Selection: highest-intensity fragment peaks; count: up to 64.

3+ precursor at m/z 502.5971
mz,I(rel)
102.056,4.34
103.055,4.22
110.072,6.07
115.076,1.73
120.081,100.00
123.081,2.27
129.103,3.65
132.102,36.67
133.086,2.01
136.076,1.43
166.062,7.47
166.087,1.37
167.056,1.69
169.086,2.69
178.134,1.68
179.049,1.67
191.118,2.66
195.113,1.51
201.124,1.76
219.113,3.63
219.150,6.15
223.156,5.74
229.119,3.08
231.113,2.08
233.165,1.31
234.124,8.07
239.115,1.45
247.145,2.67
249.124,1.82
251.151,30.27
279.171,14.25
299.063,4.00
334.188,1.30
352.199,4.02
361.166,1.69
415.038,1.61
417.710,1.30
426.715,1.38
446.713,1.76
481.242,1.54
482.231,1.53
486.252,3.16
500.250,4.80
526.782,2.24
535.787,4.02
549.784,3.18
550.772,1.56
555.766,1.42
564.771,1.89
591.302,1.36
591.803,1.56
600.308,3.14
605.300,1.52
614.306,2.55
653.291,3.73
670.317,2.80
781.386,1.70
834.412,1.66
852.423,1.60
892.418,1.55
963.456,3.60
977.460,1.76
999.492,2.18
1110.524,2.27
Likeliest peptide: LHTEGDKAFVEFL
Certainty: 0.99
Not ruled out: n/a
Formula: C70H104N16O21; Calculated mass: 1504.7562 Da; Precursor mass error: +8.8 ppm; Intensity explained: 74%; Backbone bonds with an ion: 10 of 12; Taxon: Mus musculus
Ions assigned:
* 102.06 = immonium E
* 110.07 = immonium H
* 120.08 = immonium F
* 132.10 = y1
* 191.12 = AF-28 internal
* 201.12 = VE-28 internal
* 219.11 = AF internal
* 219.15 = FV-28 internal
* 223.16 = a2
* 229.12 = VE internal
* 239.12 = HT internal
* 247.15 = FV internal
* 251.15 = b2
* 279.17 = y2
* 334.19 = b3-18
* 352.20 = b3
* 417.71 = b8-18^2
* 426.72 = b8^2
* 481.24 = b4
* 500.25 = b9^2
* 549.78 = b10^2
* 605.30 = b11-18^2
* 614.31 = b11^2
* 653.29 = b6
* 781.39 = b7
* 834.41 = b8-18
* 852.42 = b8
* 999.49 = b9

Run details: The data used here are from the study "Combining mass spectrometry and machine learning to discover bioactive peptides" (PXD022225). Sample: Mus musculus. Conditions of this sample: material: brain; strain: C57BL/KS; genotype: Lepr db/+; health: lean control; time: age 15 weeks. Note that the peptides were measured with no protease digestion. Ions fragmented via HCD.